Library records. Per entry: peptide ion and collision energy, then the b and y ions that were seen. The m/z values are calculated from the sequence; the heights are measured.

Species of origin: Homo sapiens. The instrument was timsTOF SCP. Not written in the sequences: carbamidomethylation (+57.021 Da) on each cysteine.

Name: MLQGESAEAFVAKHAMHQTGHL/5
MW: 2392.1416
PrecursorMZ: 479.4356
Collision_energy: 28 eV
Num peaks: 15
269.16 788 y2
373.19 744 b3
412.20 411 y7++
427.23 677 y4
516.25 955 y9++
555.29 344 y5
559.25 644 b5
580.29 389 y10++
615.81 999 y11++
646.29 389 b6
665.35 888 y12++
692.35 500 y6
738.88 588 y13++
774.40 577 y14++
894.43 233 y8

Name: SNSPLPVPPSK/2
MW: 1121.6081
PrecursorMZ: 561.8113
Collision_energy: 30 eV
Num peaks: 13
202.08 186 b2
289.11 276 b3
331.20 323 y3
386.17 245 b4
428.25 999 y4
499.25 264 b5
527.32 146 y5
596.30 37 b6
624.37 406 y6
695.37 143 b7
737.46 68 y7
834.51 428 y8
921.54 130 y9

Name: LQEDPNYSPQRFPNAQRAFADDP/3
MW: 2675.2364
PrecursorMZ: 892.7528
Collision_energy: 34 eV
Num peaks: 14
242.15 999 b2
346.12 373 y3
371.19 412 b3
486.22 445 b4
583.27 274 b5
860.38 121 b7
908.94 209 y16++
919.43 132 y8
947.41 115 b8
990.47 198 y17++
1096.02 165 y19++
1166.07 252 b20++
1201.56 154 y11
1223.58 225 b21++

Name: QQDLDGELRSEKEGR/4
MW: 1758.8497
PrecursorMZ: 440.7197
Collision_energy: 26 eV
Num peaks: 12
232.14 212 y2
257.12 273 b2
361.18 415 y3
372.15 184 b3
431.23 269 y7++
485.24 193 b4
487.77 575 y8++
489.28 61 y4
552.29 203 y9++
580.80 999 y10++
638.32 627 y11++
705.35 400 y6

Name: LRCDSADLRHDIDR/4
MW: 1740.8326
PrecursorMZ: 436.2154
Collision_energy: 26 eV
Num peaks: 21
270.19 559 b2
290.15 362 y2
316.64 480 b5++
328.16 999 y5++
403.23 732 y3
406.21 472 y6++
430.22 362 b3
462.75 802 y7++
518.26 503 y4
520.27 865 y8++
544.27 346 b9++
545.25 307 b4
555.79 771 y9++
599.30 653 y10++
632.28 291 b5
655.32 307 y5
656.82 543 y11++
670.31 511 b11++
703.32 322 b6
818.35 346 b7
931.43 205 b8

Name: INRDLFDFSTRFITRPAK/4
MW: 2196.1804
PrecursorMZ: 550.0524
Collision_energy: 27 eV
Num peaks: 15
315.20 493 y3
384.24 278 b3
437.72 590 b7++
499.26 340 b4
545.33 333 y9++
572.35 409 y5
588.85 631 y10++
612.35 715 b5
662.38 416 y11++
719.89 555 y12++
756.88 437 b12++
759.41 555 b6
793.43 999 y13++
832.50 347 y7
874.44 62 b7

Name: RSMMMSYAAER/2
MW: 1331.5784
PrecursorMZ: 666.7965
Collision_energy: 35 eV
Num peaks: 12
304.16 95 y2
375.18 694 b3
506.22 547 b4
609.30 579 y5
637.26 558 b5
696.33 831 y6
724.29 999 b6
827.37 294 y7
887.36 95 b7
958.41 620 y8
1029.43 400 b9
1158.47 137 b10